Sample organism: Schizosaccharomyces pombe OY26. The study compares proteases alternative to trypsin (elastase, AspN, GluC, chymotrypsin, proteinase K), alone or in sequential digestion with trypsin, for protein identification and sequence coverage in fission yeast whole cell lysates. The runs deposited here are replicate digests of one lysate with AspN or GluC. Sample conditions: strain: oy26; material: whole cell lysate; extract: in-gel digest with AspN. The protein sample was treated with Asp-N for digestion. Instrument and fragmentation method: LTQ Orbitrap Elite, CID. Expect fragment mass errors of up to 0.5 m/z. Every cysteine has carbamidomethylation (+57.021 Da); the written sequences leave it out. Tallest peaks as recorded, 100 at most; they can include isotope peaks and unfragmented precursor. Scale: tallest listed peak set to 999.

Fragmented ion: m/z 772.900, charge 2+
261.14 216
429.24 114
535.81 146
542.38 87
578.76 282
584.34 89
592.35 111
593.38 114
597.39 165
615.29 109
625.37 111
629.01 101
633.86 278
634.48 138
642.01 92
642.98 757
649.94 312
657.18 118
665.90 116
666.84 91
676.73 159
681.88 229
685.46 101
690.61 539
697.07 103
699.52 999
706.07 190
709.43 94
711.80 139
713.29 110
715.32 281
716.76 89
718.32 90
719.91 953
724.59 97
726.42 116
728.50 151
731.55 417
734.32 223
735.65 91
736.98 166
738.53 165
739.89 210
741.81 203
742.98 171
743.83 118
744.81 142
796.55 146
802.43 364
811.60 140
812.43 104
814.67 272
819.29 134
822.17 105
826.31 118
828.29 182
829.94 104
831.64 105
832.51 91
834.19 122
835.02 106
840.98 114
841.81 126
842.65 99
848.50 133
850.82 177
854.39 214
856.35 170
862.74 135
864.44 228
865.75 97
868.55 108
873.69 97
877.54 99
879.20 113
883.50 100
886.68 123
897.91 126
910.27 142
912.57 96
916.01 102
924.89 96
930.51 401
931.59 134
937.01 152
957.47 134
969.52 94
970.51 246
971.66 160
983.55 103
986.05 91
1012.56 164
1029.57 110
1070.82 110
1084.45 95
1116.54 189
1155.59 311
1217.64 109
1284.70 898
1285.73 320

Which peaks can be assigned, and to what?
699.52: b13^2; 1284.70: b12; 642.98: b12^2; 731.55: y6; 930.51: y8; 802.43: y7; 1285.73: b12 M+1; 1155.59: b11; 970.51: b9; 261.14: y2; 1116.54: y10; 597.39: b6-H2O; 1012.56: y9-NH3; 971.66: b9 M+1; 931.59: y8 M+1; 726.42: b7-NH3; 665.90: y12^2; 429.24: b4; 1029.57: y9; 1217.64: y11; 615.29: b6

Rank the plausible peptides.
#1 DVLTSVQARNAELE | confident, 99%

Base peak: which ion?
The ion b13^2 accounts for m/z 699.52: the first 13 residues (DVLTSVQARNAEL), charge 2+.

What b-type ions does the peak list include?
b4, b6, b9, b11, b12 and b13.